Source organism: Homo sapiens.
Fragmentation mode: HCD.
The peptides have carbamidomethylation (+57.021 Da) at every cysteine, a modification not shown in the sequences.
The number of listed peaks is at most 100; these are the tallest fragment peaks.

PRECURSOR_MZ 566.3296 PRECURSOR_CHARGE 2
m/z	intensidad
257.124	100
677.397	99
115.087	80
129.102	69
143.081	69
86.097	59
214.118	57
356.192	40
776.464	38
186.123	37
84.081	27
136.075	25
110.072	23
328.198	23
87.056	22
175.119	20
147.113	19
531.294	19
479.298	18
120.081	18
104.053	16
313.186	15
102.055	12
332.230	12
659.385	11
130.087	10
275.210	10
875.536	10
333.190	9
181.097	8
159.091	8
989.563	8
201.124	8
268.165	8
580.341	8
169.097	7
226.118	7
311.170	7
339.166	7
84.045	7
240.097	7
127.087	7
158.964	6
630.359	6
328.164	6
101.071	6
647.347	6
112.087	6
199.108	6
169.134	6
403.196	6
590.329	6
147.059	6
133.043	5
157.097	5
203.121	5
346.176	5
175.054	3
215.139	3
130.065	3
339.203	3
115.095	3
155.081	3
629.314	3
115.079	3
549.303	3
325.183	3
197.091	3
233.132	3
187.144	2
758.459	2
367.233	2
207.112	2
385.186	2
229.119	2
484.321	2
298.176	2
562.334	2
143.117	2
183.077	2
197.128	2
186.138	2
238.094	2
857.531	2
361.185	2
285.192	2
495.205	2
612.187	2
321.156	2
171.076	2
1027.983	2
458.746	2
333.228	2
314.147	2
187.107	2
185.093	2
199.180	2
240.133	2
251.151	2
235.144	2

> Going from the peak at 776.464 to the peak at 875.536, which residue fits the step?
Gap of 99.072 observed, consistent with residue mass 99.068 for valine (V).

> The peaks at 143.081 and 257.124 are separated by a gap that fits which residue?
Gap 114.043: asparagine (N), residue mass 114.043.

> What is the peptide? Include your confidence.
  [+43.0058]-VNVVPTFGKK [very high]

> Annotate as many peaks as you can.
* 147.113 = y1
* 275.210 = y2
* 332.230 = y3
* 479.298 = y4
* 580.341 = y5
* 677.397 = y6
* 339.203 = y6++
* 776.464 = y7
* 875.536 = y8
* 143.081 = b1
* 257.124 = b2
* 356.192 = b3
* 129.102 = y1-H2O
* 130.087 = y1-NH3
* 562.334 = y5-H2O
* 659.385 = y6-H2O
* 758.459 = y7-H2O
* 857.531 = y8-H2O
* 240.097 = b2-NH3
* 339.166 = b3-NH3
* 115.087 = a1
* 328.198 = a3
* 169.134 = int. VP-CO
* 181.097 = int. PT-H2O
* 186.123 = int. GK
* 197.128 = int. VP
* 199.108 = int. PT
* 214.118 = int. NV
* 298.176 = int. VPT
* 313.186 = int. NVV
* 328.164 = int. PTF-H2O
* 333.190 = int. FGK
* 346.176 = int. PTF
* 403.196 = int. PTFG
* 531.294 = int. PTFGK
* 84.081 = imm(K-NH3)
* 87.056 = imm(N)
* 120.081 = imm(F)

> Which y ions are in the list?
y1, y2, y3, y4, y5, y6, y7 and y8.

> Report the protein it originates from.
Ubiquitin-like FUBI-ribosomal protein eS30 fusion protein (FAU, P62861), residues 117 to 126.